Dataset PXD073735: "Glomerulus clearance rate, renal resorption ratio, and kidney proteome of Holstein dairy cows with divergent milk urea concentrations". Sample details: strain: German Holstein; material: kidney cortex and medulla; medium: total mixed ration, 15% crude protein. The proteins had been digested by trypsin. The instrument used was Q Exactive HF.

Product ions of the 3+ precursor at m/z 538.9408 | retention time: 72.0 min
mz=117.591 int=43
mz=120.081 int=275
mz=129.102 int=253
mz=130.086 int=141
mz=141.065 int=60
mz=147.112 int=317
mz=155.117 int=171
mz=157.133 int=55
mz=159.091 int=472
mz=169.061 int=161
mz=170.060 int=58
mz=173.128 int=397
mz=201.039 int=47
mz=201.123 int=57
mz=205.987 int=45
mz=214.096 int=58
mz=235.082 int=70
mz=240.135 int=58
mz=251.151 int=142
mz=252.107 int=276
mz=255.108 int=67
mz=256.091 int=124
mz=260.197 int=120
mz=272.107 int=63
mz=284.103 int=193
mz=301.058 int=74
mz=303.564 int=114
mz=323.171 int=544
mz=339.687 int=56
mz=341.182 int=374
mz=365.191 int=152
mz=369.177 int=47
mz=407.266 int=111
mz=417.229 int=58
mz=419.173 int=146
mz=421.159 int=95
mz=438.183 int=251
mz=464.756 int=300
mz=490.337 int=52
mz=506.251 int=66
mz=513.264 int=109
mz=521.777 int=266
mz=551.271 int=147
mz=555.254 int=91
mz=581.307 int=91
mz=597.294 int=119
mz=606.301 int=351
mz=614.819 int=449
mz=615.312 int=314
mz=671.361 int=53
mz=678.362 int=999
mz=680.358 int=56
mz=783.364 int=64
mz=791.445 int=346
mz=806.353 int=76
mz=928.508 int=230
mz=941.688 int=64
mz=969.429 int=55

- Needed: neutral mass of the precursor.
  A neutral mass of 1613.801 Da follows from (m/z − 1.00728) × 3.

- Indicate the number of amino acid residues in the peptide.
  A total of 13 residues.

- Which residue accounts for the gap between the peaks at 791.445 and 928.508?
  Peak-to-peak difference 137.063; matches histidine (H), residue mass 137.059.

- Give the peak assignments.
  y1 at 147.112; y2 at 260.197; y3 at 407.266; y4 at 581.307; y5 at 678.362; y5(2+) at 339.687; y6 at 791.445; y7 at 928.508; y7(2+) at 464.756; y8(2+) at 521.777; y9(2+) at 614.819; y10(2+) at 671.361; y1-H2O at 129.102; y1-NH3 at 130.086; y8-NH3(2+) at 513.264; y9-NH3(2+) at 606.301; b2-H2O at 169.061; b3-H2O at 256.091; b4-H2O at 369.177; b5-H2O at 555.254; b7-H2O at 806.353; SI-CO internal at 173.128; SI internal at 201.123; HL internal at 251.151; NH internal at 252.107; PC[+71.0371] internal at 272.107; NHL internal at 365.191; PC[+71.0371]F internal at 419.173; IWNH internal at 551.271; immonium F at 120.081; immonium W at 159.091

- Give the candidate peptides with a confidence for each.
  * EGSIWNHLPC[+71.0371]FLK (confidence 0.99)

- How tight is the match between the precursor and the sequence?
  With a calculated m/z of 538.9414, the error comes to -1.2 ppm.